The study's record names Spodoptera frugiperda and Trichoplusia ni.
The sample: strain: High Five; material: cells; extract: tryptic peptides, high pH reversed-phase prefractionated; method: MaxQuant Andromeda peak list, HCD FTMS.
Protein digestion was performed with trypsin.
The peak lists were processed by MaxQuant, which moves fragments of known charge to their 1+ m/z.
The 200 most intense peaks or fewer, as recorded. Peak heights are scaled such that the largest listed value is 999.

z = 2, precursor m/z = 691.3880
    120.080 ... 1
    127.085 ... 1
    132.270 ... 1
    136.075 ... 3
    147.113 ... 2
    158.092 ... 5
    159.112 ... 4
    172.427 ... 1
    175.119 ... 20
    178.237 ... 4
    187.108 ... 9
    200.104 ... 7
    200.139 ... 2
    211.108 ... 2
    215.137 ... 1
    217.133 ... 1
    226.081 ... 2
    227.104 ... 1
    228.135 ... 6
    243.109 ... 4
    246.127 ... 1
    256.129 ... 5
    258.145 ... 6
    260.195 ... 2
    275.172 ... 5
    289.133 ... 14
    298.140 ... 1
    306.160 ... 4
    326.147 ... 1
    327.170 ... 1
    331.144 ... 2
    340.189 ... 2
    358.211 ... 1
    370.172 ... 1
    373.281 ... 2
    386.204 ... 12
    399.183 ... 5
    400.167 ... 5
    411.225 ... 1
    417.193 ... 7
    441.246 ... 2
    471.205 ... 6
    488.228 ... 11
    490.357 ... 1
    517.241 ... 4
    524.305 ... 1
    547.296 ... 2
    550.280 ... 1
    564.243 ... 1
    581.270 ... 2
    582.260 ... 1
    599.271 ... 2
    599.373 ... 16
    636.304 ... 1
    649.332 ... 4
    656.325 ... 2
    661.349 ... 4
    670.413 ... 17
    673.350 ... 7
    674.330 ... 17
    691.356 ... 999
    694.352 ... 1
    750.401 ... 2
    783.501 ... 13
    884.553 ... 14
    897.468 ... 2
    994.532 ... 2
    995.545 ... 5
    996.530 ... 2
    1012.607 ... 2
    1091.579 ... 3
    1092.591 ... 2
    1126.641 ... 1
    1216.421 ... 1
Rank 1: [Formyl]-NINQTIAPELLK - 85% or something unlisted - 15%
Modified residues: formylation on the N-terminus; Elemental formula: C61H104N16O20; Mass error: +0.1 ppm; Matched intensity: 7%; Cleavages seen: 9 of 11; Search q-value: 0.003; Measured neutral mass: 1380.761 Da
Fragment assignments:
147.11	y1
228.14	a2
256.13	b2
260.20	y2
298.14	int. APE
340.19	int. PEL
370.17	b3
373.28	y3
411.23	int. IAPE
581.27	b5-H2O
582.26	b5-NH3
599.27	b5
599.37	y5
670.41	y6
694.35	b6-H2O
783.50	y7
884.55	y8
1012.61	y9
1126.64	y10